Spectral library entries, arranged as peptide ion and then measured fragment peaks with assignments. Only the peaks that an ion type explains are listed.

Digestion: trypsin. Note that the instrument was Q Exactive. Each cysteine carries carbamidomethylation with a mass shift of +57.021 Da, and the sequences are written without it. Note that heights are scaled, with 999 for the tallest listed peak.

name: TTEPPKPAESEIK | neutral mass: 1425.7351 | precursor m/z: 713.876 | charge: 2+
|n|ProductMz|I|assignment|
|-----|-----|-----|-----|
|1|102.06|31|Imm-E|
|2|129.10|135|y1-H2O|
|3|130.09|69|y1-NH3|
|4|147.11|123|y1|
|5|175.11|32|a2|
|6|185.09|133|b2-H2O|
|7|203.10|47|b2|
|8|226.16|64|internal-PK|
|9|260.20|83|y2|
|10|298.14|22|internal-PAE|
|11|314.13|72|b3-H2O|
|12|323.21|119|internal-PPK|
|13|452.25|90|internal-EPPK|
|14|476.27|23|y4|
|15|499.78|30|y9++|
|16|514.21|33|internal-PAESE|
|17|620.34|33|internal-PPKPAE|
|18|627.30|15|internal-PAESEI|
|19|755.39|14|y7-H2O|
|20|773.40|339|y7|
|21|901.50|41|y8|
|22|998.55|217|y9|
|23|1095.61|999|y10|
|24|1167.56|63|b11|
|25|1206.64|67|y11-H2O|
//
Confidence: very strong, 99%

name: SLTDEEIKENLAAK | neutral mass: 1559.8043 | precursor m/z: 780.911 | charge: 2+
|n|ProductMz|I|assignment|
|-----|-----|-----|-----|
|1|129.10|299|y1-H2O|
|2|130.09|172|y1-NH3|
|3|147.11|258|y1|
|4|173.13|999|a2|
|5|200.14|70|y2-H2O|
|6|201.12|467|b2|
|7|217.08|155|internal-TD|
|8|218.15|306|y2|
|9|228.13|48|internal-NL|
|10|245.08|69|internal-DE|
|11|256.17|35|internal-LAA|
|12|259.09|56|internal-EE|
|13|284.16|45|b3-H2O|
|14|289.19|171|y3|
|15|302.17|89|b3|
|16|346.13|115|internal-TDE|
|17|374.12|111|internal-DEE|
|18|399.19|57|b4-H2O|
|19|402.27|65|y4|
|20|417.20|39|b4|
|21|475.17|167|internal-TDEE|
|22|485.27|77|internal-IKEN|
|23|516.31|166|y5|
|24|528.23|68|b5-H2O|
|25|546.24|59|b5|
|26|627.35|182|y6-H2O|
|27|645.36|329|y6|
|28|657.27|123|b6-H2O|
|29|671.85|76|y12-H2O++|
|30|675.28|145|b6|
|31|737.39|36|y13++|
|32|756.42|36|y7-NH3|
|33|773.45|685|y7|
|34|788.37|29|b7|
|35|886.54|453|y8|
|36|997.57|29|y9-H2O|
|37|1015.58|319|y9|
|38|1027.49|39|b9-H2O|
|39|1045.51|59|b9|
|40|1144.62|452|y10|
|41|1159.56|108|b10|
|42|1259.65|527|y11|
|43|1343.68|65|b12|
|44|1360.69|739|y12|
//
Confidence: very strong, 99%

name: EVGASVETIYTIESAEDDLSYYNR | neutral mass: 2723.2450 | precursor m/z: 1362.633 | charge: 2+
|n|ProductMz|I|assignment|
|-----|-----|-----|-----|
|1|211.11|66|b2-H2O|
|2|216.10|51|internal-GAS|
|3|268.13|81|b3-H2O|
|4|289.16|54|y2|
|5|339.17|145|b4-H2O|
|6|426.20|206|b5-H2O|
|7|444.21|139|b5|
|8|452.23|155|y3|
|9|525.27|192|b6-H2O|
|10|527.25|55|internal-LSYY|
|11|615.29|92|y4|
|12|654.31|89|b7-H2O|
|13|702.32|310|y5|
|14|755.36|164|b8-H2O|
|15|815.40|999|y6|
|16|930.43|749|y7|
|17|1045.46|256|y8|
|18|1174.50|155|y9|
|19|1245.53|433|y10|
|20|1332.57|691|y11|
|21|1443.61|79|y12-H2O|
|22|1444.60|245|y12-NH3|
|23|1461.62|854|y12|
|24|1574.69|227|y13|
|25|1675.74|928|y14|
|26|1821.79|92|y15-NH3|
|27|1822.80|147|y15-NH3 13C|
|28|1951.89|707|y16|
|29|2052.92|81|y17|
|30|2181.97|211|y18|
//
Confidence: very strong, 99%

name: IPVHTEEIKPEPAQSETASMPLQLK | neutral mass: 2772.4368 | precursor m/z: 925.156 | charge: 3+
|n|ProductMz|I|assignment|
|-----|-----|-----|-----|
|1|211.14|250|b2|
|2|227.10|108|internal-PE|
|3|237.13|59|internal-VH|
|4|239.11|60|internal-HT|
|5|260.20|150|y2|
|6|297.16|108|internal-PAQ|
|7|334.19|123|internal-PVH|
|8|339.20|369|internal-PLQ|
|9|360.14|107|internal-TEE|
|10|370.25|98|y3-H2O|
|11|371.23|132|y3-NH3|
|12|388.26|115|y3|
|13|419.28|117|a4|
|14|447.27|127|b4|
|15|452.29|96|internal-PLQL|
|16|497.20|94|internal-HTEE|
|17|598.39|999|y5|
|18|610.28|161|internal-PEPAQS|
|19|677.36|126|b6|
|20|693.32|186|internal-PVHTEE|
|21|729.43|75|y6|
|22|788.40|119|b7-H2O|
|23|806.40|520|b7|
|24|816.46|229|y7|
|25|887.50|253|y8|
|26|901.48|63|b8-H2O|
|27|919.49|590|b8|
|28|988.55|325|y9|
|29|1014.01|52|b19-H2O++|
|30|1047.58|124|b9|
|31|1117.59|172|y10|
|32|1204.62|654|y11|
|33|1273.67|305|b11|
|34|1315.66|90|y12-NH3|
|35|1332.67|104|y12|
|36|1500.77|588|y14|
|37|1551.80|252|b14-H2O|
|38|1726.86|532|y16|
|39|2027.01|369|b19-H2O|
|40|2045.01|262|b19|
|41|2158.05|202|b20-H2O|
|42|2176.06|226|b20|
|43|2226.12|106|y20|
|44|2327.17|316|y21|
|45|2464.22|237|y22|
|46|2563.31|205|y23|
|47|2773.46|941|precursor|
//
Confidence: very strong, 99%

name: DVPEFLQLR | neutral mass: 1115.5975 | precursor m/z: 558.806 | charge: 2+
|n|ProductMz|I|assignment|
|-----|-----|-----|-----|
|1|84.04|32|Imm-E-H2O|
|2|86.10|317|Imm-L/I|
|3|88.04|14|a1|
|4|101.07|57|Imm-Q|
|5|102.06|16|Imm-E|
|6|120.08|97|Imm-F|
|7|175.12|89|y1|
|8|187.11|366|a2|
|9|199.11|251|internal-PE-CO|
|10|215.10|43|b2|
|11|227.10|274|internal-PE|
|12|242.15|18|internal-LQ|
|13|249.12|11|internal-EF-CO|
|14|271.18|15|y2-NH3|
|15|277.12|15|internal-EF|
|16|288.20|38|y2|
|17|374.17|86|internal-PEF|
|18|389.22|20|internal-FLQ|
|19|399.23|21|y3-NH3|
|20|416.26|88|y3|
|21|529.35|240|y4|
|22|659.39|24|y5-NH3|
|23|676.41|999|y5|
|24|787.44|48|y6-H2O|
|25|788.43|22|y6-NH3|
|26|805.46|676|y6|
|27|902.51|860|y7|
//
Confidence: very strong, 99%